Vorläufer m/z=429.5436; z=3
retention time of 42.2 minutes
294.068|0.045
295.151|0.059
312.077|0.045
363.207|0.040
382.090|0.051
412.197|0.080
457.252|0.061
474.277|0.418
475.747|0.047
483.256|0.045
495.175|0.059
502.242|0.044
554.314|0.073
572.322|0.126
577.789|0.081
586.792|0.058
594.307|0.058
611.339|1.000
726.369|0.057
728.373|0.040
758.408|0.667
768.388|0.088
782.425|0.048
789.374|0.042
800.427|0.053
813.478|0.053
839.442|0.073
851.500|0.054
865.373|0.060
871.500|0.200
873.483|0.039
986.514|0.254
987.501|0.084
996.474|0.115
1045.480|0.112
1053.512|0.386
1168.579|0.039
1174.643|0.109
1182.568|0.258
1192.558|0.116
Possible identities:
1) NEGDLFHRLW | 99%
Explained intensity: 55%; Backbone bonds with an ion: 6 of 9; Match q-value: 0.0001; Organism: Homo sapiens; Neutral mass: 1285.609 Da; Residues the ladder does not order: E2-G3, R8-W10
Identified fragments: {"y3-NH3": 457.252, "y3": 474.277, "internal LFHR": 554.314, "y9-H2O(2+)": 577.789, "y9(2+)": 586.792, "y4-NH3": 594.307, "y4": 611.339, "y5": 758.408, "y6": 871.500, "y7": 986.514, "y7 iso1": 987.501}

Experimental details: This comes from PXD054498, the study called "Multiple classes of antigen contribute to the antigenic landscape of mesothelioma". The sample analysed here came from Homo sapiens. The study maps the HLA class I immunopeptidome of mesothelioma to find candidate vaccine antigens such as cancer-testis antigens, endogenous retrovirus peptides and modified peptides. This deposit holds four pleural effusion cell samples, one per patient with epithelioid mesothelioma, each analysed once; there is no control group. Conditions of this sample: material: pleural effusion cells; clinical group: epithelioid malignant pleural mesothelioma; extract: HLA class I peptides (W6/32 immunoprecipitation). No protease step here; the peptides were measured undigested. Acquired on Bruker Daltonics timsTOF series.